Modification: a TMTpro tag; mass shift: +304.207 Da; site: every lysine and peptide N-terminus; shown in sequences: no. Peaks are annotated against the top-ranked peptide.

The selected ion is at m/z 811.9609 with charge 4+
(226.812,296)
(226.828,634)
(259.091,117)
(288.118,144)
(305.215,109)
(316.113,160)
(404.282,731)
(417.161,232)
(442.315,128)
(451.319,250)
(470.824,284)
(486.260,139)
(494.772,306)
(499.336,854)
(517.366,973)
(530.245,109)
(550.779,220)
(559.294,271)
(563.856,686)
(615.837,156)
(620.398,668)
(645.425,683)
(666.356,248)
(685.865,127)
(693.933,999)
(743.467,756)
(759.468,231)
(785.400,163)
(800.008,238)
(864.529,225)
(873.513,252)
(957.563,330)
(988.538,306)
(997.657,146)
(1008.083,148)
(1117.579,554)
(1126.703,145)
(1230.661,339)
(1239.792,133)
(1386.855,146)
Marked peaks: 451.319: y_1 | 442.315: y_2 2+ | 470.824: y_3 2+ | 997.657: y_4 | 499.336: y_4 2+ | 1126.703: y_5 | 563.856: y_5 2+ | 1239.792: y_6 | 620.398: y_6 2+ | 1386.855: y_7 | 693.933: y_7 2+ | 743.467: y_8 2+ | 800.008: y_9 2+ | 864.529: y_10 2+ | 957.563: y_12 2+ | 1008.083: y_13 2+ | 404.282: b_1 | 517.366: b_2 | 645.425: b_3 | 759.468: b_4 | 873.513: b_5 | 988.538: b_6 | 1117.579: b_7 | 1230.661: b_8 | 259.091: internal EE | 288.118: internal TGE | 316.113: internal GEE | 417.161: internal TGEE | 305.215: whole tag
Possible peptides:
- VIQNNDELTGEEIVFLEGGKK (confidence 99%)
Mods: only the fixed ones
Molecular formula: C126[13C]21H241N29[15N]6O45
Explained intensity: 80%
Backbone bonds with an ion: 19 of 20
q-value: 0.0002
Protein's organism: Bdellovibrio bacteriovorus

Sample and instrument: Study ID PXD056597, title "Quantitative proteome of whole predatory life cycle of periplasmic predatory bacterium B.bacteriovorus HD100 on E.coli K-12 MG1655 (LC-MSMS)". Taxonomy: Bdellovibrio bacteriovorus HD100. Sample conditions: strain: HD100 and K-12 MG1655; material: cell pellet; genotype: wild type; medium: Ca/HEPES buffer. The peptides come from proteins digested with trypsin. Run on Orbitrap Fusion Lumos.